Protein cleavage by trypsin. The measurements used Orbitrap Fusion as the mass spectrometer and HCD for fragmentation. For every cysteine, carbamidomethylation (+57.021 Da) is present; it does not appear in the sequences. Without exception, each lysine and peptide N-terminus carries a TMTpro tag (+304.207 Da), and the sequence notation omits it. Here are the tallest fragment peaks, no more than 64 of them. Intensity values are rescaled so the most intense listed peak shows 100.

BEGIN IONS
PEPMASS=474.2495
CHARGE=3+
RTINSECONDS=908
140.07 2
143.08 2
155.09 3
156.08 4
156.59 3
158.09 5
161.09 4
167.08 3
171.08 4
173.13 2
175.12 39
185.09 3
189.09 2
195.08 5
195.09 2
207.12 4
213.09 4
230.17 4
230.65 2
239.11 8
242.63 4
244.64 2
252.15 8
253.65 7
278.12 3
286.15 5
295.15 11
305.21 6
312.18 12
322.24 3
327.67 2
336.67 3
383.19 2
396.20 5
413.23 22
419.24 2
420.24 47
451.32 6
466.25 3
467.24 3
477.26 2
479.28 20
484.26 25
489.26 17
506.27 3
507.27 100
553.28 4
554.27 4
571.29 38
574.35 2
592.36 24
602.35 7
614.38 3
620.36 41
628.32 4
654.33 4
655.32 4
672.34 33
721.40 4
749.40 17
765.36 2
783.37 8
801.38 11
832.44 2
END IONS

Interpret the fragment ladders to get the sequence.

The neutral mass of the precursor (m/z 474.2495, 3+) is 1419.727 Da.

y ladder, read from the C-terminal end, beginning with water plus a proton (19.018):
y1 175.12: +156.10 = R
y2 312.18: +137.06 = H
y3 413.23: +101.05 = T
y4 484.26: +71.03 = A
y5 571.29: +87.03 = S
y6 672.34: +101.05 = T
y7 801.38: +129.04 = E
Gap from the last y ion to MH+: 619.35 = a gap that this step does not resolve

b ladder, read from the N-terminal end, beginning with a proton (1.007):
b1 420.24: +419.23 = D with the terminal +304.21
b2 507.27: +87.03 = S
b3 620.36: +113.09 = L/I
b4 749.40: +129.04 = E

Result: DSLETSATHR, 1419.728 Da (calculated). The mass differences alone cannot distinguish L from I.

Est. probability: 0.99
Peak identities: 175.12 [y1], 312.18 [y2], 156.59 [y2^2+], 413.23 [y3], 207.12 [y3^2+], 484.26 [y4], 242.63 [y4^2+], 571.29 [y5], 286.15 [y5^2+], 672.34 [y6], 336.67 [y6^2+], 801.38 [y7], 420.24 [b1], 507.27 [b2], 620.36 [b3], 749.40 [b4], 158.09 [y1-17], 295.15 [y2-17], 396.20 [y3-17], 466.25 [y4-18], 467.24 [y4-17], 553.28 [y5-18], 554.27 [y5-17], 654.33 [y6-18], 655.32 [y6-17], 327.67 [y6-18^2+], 783.37 [y7-18], 489.26 [b2-18], 602.35 [b3-18], 832.44 [b5-18], 479.28 [a2], 592.36 [a3], 721.40 [a4], 161.09 [TS-28 internal], 171.08 [TS-18 internal], 189.09 [TS internal], 239.11 [TH internal], 305.21 [whole tag]